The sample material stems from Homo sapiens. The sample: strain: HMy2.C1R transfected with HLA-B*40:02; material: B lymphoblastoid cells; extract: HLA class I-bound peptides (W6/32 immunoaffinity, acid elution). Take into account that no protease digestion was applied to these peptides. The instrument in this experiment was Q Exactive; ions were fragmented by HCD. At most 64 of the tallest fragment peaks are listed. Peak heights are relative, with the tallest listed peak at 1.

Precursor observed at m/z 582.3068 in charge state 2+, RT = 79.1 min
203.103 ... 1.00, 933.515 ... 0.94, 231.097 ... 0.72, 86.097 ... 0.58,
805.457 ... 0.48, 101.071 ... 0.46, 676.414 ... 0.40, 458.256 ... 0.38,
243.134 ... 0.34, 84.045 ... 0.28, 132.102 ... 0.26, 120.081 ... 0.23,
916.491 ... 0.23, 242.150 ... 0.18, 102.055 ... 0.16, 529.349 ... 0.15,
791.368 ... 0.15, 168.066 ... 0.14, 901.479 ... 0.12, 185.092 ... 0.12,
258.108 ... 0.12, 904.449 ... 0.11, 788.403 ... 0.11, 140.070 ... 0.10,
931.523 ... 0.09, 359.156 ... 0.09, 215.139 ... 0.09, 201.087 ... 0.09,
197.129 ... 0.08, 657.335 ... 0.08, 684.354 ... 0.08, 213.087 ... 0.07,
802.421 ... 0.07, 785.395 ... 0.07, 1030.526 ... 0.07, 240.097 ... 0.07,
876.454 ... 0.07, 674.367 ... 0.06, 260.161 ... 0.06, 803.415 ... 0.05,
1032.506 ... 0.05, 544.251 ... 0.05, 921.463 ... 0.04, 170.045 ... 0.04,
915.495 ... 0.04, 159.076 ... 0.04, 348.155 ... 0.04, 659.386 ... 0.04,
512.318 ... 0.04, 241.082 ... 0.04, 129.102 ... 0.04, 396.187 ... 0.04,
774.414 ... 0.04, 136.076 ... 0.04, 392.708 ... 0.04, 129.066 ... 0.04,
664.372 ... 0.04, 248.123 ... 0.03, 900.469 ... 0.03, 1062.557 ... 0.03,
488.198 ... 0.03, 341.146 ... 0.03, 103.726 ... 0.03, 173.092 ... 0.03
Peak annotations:
84.045,E-18 immonium
86.097,L/I immonium
101.071,Q immonium
102.055,E immonium
120.081,F immonium
132.102,y1
203.103,a2
213.087,b2-18
231.097,b2
240.097,EQ-18 internal
242.150,y2-18
243.134,y2-17
258.108,EQ internal
260.161,y2
341.146,b3-18
359.156,b3
396.187,b6^2+
458.256,y7-18^2+
488.198,b4
512.318,y4-17
529.349,y4
659.386,y5-17
676.414,y5
791.368,b6
805.457,y6
876.454,a7
904.449,b7
916.491,y7-17
933.515,y7
1032.506,b8
1062.557,y8
Match: TEQEFRIQL (almost certain)
Modifications: none; Calculated mass: 1162.5982 Da; Mass error: +0.7 ppm; From protein: Eukaryotic translation initiation factor 3 subunit L (EIF3L, Q9Y262); Residues: 482-490; Protein's organism: Homo sapiens